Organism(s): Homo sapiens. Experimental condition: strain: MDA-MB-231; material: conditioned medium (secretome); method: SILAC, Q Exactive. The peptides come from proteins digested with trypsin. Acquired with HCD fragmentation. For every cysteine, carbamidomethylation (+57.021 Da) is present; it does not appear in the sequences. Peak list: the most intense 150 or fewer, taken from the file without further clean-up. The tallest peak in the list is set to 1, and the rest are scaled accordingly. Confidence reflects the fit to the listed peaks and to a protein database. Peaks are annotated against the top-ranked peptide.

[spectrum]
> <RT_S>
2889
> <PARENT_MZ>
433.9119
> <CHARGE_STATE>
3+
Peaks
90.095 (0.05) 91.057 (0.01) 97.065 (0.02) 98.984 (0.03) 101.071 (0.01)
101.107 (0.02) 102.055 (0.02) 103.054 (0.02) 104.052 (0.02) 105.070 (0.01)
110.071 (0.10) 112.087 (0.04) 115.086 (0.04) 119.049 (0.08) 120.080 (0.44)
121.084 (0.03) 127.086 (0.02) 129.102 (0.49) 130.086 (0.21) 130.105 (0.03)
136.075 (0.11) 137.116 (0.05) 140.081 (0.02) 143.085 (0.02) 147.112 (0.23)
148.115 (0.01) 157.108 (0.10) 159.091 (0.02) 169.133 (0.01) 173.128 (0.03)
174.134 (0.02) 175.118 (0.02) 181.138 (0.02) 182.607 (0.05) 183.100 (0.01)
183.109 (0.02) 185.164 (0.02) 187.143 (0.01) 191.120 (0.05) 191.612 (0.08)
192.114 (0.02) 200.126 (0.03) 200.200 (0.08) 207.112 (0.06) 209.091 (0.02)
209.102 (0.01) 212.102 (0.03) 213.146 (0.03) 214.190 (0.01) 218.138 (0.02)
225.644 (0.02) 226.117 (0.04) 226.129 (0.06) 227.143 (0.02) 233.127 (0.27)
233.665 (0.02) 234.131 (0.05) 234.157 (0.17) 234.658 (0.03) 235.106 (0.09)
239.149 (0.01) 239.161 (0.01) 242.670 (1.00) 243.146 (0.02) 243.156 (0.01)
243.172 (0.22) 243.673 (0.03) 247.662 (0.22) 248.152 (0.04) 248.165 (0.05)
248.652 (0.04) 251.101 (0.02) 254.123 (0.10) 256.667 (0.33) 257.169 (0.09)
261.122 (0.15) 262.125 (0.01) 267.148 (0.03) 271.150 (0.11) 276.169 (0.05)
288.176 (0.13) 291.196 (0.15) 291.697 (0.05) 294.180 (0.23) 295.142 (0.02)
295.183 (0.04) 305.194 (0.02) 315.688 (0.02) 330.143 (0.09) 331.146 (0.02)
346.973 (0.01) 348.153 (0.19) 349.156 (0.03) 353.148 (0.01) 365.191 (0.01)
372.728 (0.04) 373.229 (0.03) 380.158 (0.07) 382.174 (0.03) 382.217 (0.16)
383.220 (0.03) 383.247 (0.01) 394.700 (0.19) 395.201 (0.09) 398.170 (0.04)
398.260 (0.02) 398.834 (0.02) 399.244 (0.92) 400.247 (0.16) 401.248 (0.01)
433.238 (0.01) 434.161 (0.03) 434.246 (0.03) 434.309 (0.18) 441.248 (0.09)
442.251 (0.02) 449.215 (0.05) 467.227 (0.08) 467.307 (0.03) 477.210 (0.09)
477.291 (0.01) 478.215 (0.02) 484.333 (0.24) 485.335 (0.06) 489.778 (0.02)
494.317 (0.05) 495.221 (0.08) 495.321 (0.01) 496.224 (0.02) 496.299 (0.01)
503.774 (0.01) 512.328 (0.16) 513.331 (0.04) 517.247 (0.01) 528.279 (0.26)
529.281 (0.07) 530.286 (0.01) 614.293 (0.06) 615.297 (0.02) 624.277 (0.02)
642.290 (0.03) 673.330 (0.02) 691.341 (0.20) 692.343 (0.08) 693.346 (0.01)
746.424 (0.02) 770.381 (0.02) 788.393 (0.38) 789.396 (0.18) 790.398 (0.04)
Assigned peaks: 147.112 [y1]; 294.180 [y2]; 441.248 [y3]; 528.279 [y4]; 691.341 [y5]; 788.393 [y6]; 394.700 [y6++]; 271.150 [b2]; 399.244 [b3]; 200.126 [b3++]; 512.328 [b4]; 256.667 [b4++]; 305.194 [b5++]; 503.774 [b8++]; 129.102 [y1-H2O]; 130.086 [y1-NH3]; 276.169 [y2-H2O]; 673.330 [y5-H2O]; 770.381 [y6-H2O]; 254.123 [b2-NH3]; 382.217 [b3-NH3]; 191.120 [b3-H2O++]; 191.612 [b3-NH3++]; 494.317 [b4-H2O]; 247.662 [b4-H2O++]; 248.152 [b4-NH3++]; 243.156 [a2]; 484.333 [a4]; 207.112 [internal SF-CO]; 233.127 [internal PY-CO]; 235.106 [internal SF]; 243.146 [internal NK]; 251.101 [internal YS]; 261.122 [internal PY]; 267.148 [internal FF-CO]; 295.142 [internal FF]; 330.143 [internal PYS-H2O]; 348.153 [internal PYS]; 380.158 [internal YSF-H2O]; 382.174 [internal SFF]; 398.170 [internal YSF]; 495.221 [internal PYSF]; 642.290 [internal PYSFF]; 101.107 [K immonium]; 112.087 [R-NH3 immonium]; 120.080 [F immonium]; 136.075 [Y immonium]; 121.084 [F immonium isotope]; 130.105 [y1-H2O isotope]; 148.115 [y1 isotope]; 192.114 [b3-NH3++ isotope]; 234.131 [internal PY-CO isotope]; 248.165 [b4-H2O++ isotope]; 257.169 [b4++ isotope]; 262.125 [internal PY isotope]; 295.183 [y2 isotope]; 331.146 [internal PYS-H2O isotope]; 349.156 [internal PYS isotope]; 383.220 [b3-NH3 isotope]; 395.201 [y6++ isotope]; 400.247 [b3 isotope]; 401.248 [b3 2nd isotope]; 442.251 [y3 isotope]; 485.335 [a4 isotope]; 495.321 [b4-H2O isotope]; 496.224 [internal PYSF isotope]; 513.331 [b4 isotope]; 529.281 [y4 isotope]; 530.286 [y4 2nd isotope]; 692.343 [y5 isotope]; 693.346 [y5 2nd isotope]; 789.396 [y6 isotope]; 790.398 [y6 2nd isotope]
Peptide matches:
1. RNKIPYSFFK - 99%
Calculated monoisotopic mass: 1298.7135 Da
Error: +0.3 ppm
Protein: Sulfhydryl oxidase 1 (QSOX1, O00391)